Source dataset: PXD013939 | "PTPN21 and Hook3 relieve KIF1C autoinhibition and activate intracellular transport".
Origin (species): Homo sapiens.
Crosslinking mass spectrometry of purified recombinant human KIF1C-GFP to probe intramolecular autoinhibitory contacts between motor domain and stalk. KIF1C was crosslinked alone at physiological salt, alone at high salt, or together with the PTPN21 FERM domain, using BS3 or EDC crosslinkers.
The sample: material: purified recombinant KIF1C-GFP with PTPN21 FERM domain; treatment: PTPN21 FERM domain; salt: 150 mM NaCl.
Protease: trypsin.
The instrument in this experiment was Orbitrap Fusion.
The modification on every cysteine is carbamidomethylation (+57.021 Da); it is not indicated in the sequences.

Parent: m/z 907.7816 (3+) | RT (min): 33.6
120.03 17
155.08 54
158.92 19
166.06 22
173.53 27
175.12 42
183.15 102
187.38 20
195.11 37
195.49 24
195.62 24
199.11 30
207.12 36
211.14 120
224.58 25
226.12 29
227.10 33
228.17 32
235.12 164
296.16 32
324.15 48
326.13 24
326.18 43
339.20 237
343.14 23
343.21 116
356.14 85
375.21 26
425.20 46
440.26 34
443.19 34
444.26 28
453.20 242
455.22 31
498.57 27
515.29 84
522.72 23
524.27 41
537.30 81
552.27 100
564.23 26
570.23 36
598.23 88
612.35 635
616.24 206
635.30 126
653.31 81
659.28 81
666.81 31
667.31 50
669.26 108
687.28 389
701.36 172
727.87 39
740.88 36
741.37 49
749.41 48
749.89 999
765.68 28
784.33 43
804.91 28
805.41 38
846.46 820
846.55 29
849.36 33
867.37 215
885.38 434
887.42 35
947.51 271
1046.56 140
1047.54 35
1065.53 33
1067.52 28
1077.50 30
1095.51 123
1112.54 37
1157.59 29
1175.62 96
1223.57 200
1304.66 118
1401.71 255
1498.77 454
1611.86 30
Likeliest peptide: PGMGSGEAPTPLQPPEEVTPHPATPAR
ID confidence: 99%
Mods: none; Molecular formula: C118H185N33O39S; Mass error: +0.1 ppm; Share of listed intensity explained: 87%; Bonds covered: 19 of 26; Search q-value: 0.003; Neutral mass: 2720.323 Da; Peptide ends: one end was not made by the enzyme; Order taken from the database: P1-G2, M3-G4, S5-E7, P11-L12, E17-V18, P25-A26
Assigned peaks:
y(1)+	175.12
y(3)+	343.21
y(4)+	444.26
y(5)+	515.29
y(6)+	612.35
y(7)+	749.41
y(7)++	375.21
y(8)+	846.46
y(9)+	947.51
y(11)+	1175.62
y(12)+	1304.66
y(13)+	1401.71
y(13)++	701.36
y(14)+	1498.77
y(14)++	749.89
b(2)+	155.08
b(4)+	343.14
b(7)+	616.24
b(8)+	687.28
b(9)+	784.33
b(10)+	885.38
b(12)+	1095.51
b(13)+	1223.57
y(3)-NH3+	326.18
y(14)-H2O++	740.88
y(14)-NH3++	741.37
y(15)-H2O++	804.91
y(15)-NH3++	805.41
b(7)-H2O+	598.23
b(8)-H2O+	669.26
b(10)-H2O+	867.37
b(12)-H2O+	1077.50
a(8)+	659.28
a(12)+	1067.52
int. PL-CO	183.15
int. PP	195.11
int. PT	199.11
int. PH-CO	207.12
int. PL	211.14
int. QP	226.12
int. PE	227.10
int. PH	235.12
int. PTP	296.16
int. PPE	324.15
int. PLQ	339.20
int. PEE	356.14
int. PPEE	453.20
int. PTPLQ	537.30
int. PPEEV	552.27
int. PPEEVT	653.31